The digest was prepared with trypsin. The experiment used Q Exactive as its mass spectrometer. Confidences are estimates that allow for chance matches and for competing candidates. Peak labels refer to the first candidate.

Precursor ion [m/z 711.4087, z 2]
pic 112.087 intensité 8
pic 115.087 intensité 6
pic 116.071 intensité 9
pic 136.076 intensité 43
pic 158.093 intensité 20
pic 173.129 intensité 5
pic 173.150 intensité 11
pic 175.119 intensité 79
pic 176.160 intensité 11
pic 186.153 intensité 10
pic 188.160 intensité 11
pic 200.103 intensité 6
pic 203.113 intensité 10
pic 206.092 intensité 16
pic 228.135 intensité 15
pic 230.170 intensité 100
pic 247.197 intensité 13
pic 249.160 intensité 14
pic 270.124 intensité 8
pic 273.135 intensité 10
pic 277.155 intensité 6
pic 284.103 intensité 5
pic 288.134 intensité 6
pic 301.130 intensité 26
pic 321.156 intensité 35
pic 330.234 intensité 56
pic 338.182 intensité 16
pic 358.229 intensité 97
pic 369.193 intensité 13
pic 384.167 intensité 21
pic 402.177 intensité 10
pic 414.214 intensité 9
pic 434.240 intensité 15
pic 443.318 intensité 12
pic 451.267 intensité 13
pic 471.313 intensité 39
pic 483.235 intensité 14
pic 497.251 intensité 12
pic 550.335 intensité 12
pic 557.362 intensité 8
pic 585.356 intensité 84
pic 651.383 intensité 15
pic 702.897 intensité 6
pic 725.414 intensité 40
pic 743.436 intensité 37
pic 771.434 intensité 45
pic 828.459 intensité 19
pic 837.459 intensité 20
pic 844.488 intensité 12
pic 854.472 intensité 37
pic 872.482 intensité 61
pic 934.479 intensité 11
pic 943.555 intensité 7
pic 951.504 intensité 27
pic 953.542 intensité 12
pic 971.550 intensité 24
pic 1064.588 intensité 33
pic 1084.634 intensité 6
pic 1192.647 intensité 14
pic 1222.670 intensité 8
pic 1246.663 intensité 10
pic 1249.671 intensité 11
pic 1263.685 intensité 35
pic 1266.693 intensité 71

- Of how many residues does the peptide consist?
  9 residues long.

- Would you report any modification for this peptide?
  Yes, record a TMT 6/10/11-plex tag on the N-terminus.

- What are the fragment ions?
  175.119 (y1); 338.182 (y2); 451.267 (y3); 550.335 (y4); 651.383 (y5); 837.459 (y6); 951.504 (y7); 1064.588 (y8); 358.229 (b1); 471.313 (b2); 585.356 (b3); 771.434 (b4); 872.482 (b5); 971.550 (b6); 1084.634 (b7); 158.093 (y1-NH3); 321.156 (y2-NH3); 434.240 (y3-NH3); 934.479 (y7-NH3); 854.472 (b5-H2O); 953.542 (b6-H2O); 330.234 (a1); 443.318 (a2); 557.362 (a3); 743.436 (a4); 844.488 (a5); 943.555 (a6); 702.897 (precursor-NH3 2+); 228.135 (internal-IN); 249.160 (internal-LY-CO); 270.124 (internal-WT-H2O); 273.135 (internal-NW-CO); 277.155 (internal-LY); 288.134 (internal-WT); 301.130 (internal-NW); 384.167 (internal-NWT-H2O); 402.177 (internal-NWT); 414.214 (internal-INW); 112.087 (imm(R-NH3)); 136.076 (imm(Y)); 230.170 (cleaved tag)

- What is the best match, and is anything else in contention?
  [TMT6plex]-QINWTVLYR
How sure: 0.99

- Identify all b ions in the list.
  b1, b2, b3, b4, b5, b6 and b7.

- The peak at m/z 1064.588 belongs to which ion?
  The peak at m/z 1064.588 belongs to y8, i.e. the last 8 residues (INWTVLYR), charge 1+.